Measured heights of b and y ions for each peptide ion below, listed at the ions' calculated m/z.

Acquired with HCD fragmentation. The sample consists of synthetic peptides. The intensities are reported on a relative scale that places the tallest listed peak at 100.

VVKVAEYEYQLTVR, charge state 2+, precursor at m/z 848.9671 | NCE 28
1. 175.119 7 <y1>
2. 199.144 9 <b2>
3. 274.187 3 <y2>
4. 327.239 18 <b3>
5. 375.235 8 <y3>
6. 426.307 47 <b4>
7. 488.319 8 <y4>
8. 497.345 13 <b5>
9. 616.378 7 <y5>
10. 626.387 12 <b6>
11. 749.899 92 <y12^2>
12. 779.441 19 <y6>
13. 789.451 5 <b7>
14. 799.433 11 <y13^2>
15. 908.484 23 <y7>
16. 918.493 4 <b8>
17. 1071.547 40 <y8>
18. 1081.556 2 <b9>
19. 1200.589 39 <y9>
20. 1209.615 2 <b10>
21. 1271.627 100 <y10>
22. 1322.699 2 <b11>
23. 1370.695 55 <y11>
24. 1498.790 12 <y12>
25. 1522.815 1 <b13>

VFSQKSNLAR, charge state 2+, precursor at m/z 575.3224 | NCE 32
1. 175.119 41 <y1>
2. 246.156 8 <y2>
3. 247.144 45 <b2>
4. 334.176 10 <b3>
5. 344.709 5 <y6^2>
6. 408.738 4 <y7^2>
7. 452.254 72 <y8^2>
8. 452.748 22 <b8^2>
9. 473.283 12 <y4>
10. 525.788 100 <y9^2>
11. 560.315 80 <y5>
12. 688.410 81 <y6>
13. 816.469 27 <y7>
14. 903.501 92 <y8>
15. 1050.569 8 <y9>

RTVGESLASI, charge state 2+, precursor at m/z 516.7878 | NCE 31
1. 132.102 40 <y1>
2. 219.134 76 <y2>
3. 290.171 9 <y3>
4. 315.664 6 <b6^2>
5. 357.224 6 <b3>
6. 372.206 10 <b7^2>
7. 451.241 3 <b9^2>
8. 543.289 13 <b5>
9. 630.321 53 <b6>
10. 743.405 67 <b7>
11. 814.442 100 <b8>
12. 901.474 31 <b9>

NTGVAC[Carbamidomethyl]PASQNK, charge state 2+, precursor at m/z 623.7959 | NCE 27
1. 216.098 52 <b2>
2. 261.156 4 <y2>
3. 273.119 28 <b3>
4. 372.188 24 <b4>
5. 389.214 4 <y3>
6. 402.687 6 <y7^2>
7. 443.225 8 <b5>
8. 476.246 8 <y4>
9. 547.283 4 <y5>
10. 566.774 7 <y11^2>
11. 603.255 6 <b6>
12. 644.336 68 <y6>
13. 804.367 44 <y7>
14. 875.404 100 <y8>
15. 974.472 15 <y9>
16. 1031.494 51 <y10>

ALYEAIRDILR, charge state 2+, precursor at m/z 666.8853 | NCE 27
1. 175.119 72 <y1>
2. 185.128 16 <b2>
3. 401.287 100 <y3>
4. 428.772 31 <y7^2>
5. 477.234 8 <b4>
6. 516.314 10 <y4>
7. 574.825 12 <y9^2>
8. 817.457 7 <b7>
9. 932.484 86 <b8>
10. 1045.568 10 <b9>
11. 1158.652 37 <b10>

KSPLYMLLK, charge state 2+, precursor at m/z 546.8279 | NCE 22
1. 147.113 13 <y1>
2. 216.134 37 <b2>
3. 260.197 4 <y2>
4. 439.264 38 <y7^2>
5. 482.780 11 <y8^2>
6. 504.321 3 <y4>
7. 667.385 6 <y5>
8. 720.375 2 <b6>
9. 780.469 4 <y6>
10. 833.459 5 <b7>
11. 877.522 100 <y7>
12. 946.543 19 <b8>
13. 964.554 68 <y8>

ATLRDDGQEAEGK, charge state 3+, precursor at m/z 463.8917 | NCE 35
1. 147.113 27 <y1>
2. 173.092 38 <b2>
3. 204.134 100 <y2>
4. 333.177 23 <y3>
5. 365.180 2 <b7^2>
6. 404.214 50 <y4>
7. 533.257 58 <y5>
8. 552.749 12 <y10^2>
9. 609.291 83 <y11^2>
10. 659.815 53 <y12^2>
11. 661.315 4 <y6>
12. 672.331 15 <b6>
13. 718.337 7 <y7>
14. 729.353 35 <b7>
15. 857.411 22 <b8>
16. 948.391 3 <y9>
17. 986.454 9 <b9>

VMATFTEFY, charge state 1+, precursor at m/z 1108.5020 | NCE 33
1. 182.081 22 <y1>
2. 231.116 100 <b2>
3. 302.153 80 <b3>
4. 329.150 55 <y2>
5. 403.201 79 <b4>
6. 550.269 26 <b5>
7. 559.240 4 <y4>
8. 651.317 9 <b6>
9. 780.360 9 <b7>